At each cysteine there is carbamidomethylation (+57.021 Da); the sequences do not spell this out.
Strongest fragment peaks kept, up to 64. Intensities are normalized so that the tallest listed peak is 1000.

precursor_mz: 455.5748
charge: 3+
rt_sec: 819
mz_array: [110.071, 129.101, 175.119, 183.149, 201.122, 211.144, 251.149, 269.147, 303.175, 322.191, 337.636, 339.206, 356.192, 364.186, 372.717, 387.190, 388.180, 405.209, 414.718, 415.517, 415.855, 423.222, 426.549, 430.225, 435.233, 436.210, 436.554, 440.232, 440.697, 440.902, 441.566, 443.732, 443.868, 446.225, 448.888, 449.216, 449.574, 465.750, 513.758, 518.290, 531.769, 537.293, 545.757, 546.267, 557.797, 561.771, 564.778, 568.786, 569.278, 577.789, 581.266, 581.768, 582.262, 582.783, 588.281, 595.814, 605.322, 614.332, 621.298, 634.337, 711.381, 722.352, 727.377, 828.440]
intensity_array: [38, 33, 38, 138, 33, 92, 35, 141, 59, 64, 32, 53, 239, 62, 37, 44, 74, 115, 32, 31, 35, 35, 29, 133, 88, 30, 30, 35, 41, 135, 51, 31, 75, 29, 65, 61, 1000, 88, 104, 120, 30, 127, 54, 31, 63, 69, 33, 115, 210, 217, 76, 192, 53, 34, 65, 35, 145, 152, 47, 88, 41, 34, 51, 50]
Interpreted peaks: y1 +R 175.12, y3 +AG 303.18, y4 +H 440.23, y5 +P 537.29, y5++ 269.15, y9++ 513.76, y10++ +Q 577.79, y11++ +I 634.34, y11+++ 423.22, b2 +PI 211.14, b3 +Q 339.21, b6 +KEM 727.38, b7 +T 828.44, b7++ 414.72, b9++ +PH 531.77, b11++ +AG 595.81, y6-NH3 621.30, y10-H2O++ 568.79, y10-NH3++ 569.28, a2 183.15, parent-H2O+++ 449.57, imm H 110.07
Candidates, best first: {"PIQKEMTPHAGR": "99%"}
Calculated monoisotopic mass: 1363.7031 Da | Intensity explained: 49% | Measured neutral mass: 1363.703 Da | Order not fixed by the main ion series: K4-M6, A10-G11

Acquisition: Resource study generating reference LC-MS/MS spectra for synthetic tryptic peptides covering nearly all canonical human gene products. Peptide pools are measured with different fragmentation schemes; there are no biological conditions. Tandem mass spectra were obtained by HCD. The sample consists of synthetic peptides.